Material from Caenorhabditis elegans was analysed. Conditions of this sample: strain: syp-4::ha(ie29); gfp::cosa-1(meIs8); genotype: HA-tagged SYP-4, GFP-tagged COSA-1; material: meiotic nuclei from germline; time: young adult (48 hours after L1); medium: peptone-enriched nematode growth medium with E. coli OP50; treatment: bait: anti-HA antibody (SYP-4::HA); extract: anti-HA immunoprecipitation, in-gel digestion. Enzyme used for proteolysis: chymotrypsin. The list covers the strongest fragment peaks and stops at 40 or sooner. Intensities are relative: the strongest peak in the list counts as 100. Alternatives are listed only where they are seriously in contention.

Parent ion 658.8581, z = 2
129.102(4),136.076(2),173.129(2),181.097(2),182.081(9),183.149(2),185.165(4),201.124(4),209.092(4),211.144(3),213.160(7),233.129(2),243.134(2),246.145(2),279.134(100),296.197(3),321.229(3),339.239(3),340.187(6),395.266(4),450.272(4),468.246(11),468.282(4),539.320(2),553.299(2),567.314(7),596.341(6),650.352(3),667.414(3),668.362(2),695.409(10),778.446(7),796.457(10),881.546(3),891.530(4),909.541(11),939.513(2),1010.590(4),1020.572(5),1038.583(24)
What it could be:
1) KPLEQVTLEPY, firm
Modified residues: none; Theoretical neutral mass: 1315.7024 Da; Matched intensity: 87%; Bond coverage: 8 of 10; Protein's organism: Caenorhabditis elegans; Neutral mass: 1315.702 Da; Order taken from the database: K1-L3
Explained peaks: immonium Y (136.076) | int(VT-CO) (173.129) | y1 (182.081) | int(PL-CO) (183.149) | int(VT) (201.124) | int(PL) (211.144) | int(LE) (243.134) | y2 (279.134) | b3-H2O (321.229) | b3 (339.239) | int(PLE) (340.187) | b4-H2O (450.272) | int(PLEQ) (468.246) | b4 (468.282) | int(PLEQV) (567.314) | b5 (596.341) | precursor-NH3++ (650.352) | a6 (667.414) | int(PLEQVT) (668.362) | b6 (695.409) | b7-H2O (778.446) | b7 (796.457) | a8 (881.546) | b8-H2O (891.530) | b8 (909.541) | a9 (1010.590) | b9-H2O (1020.572) | b9 (1038.583)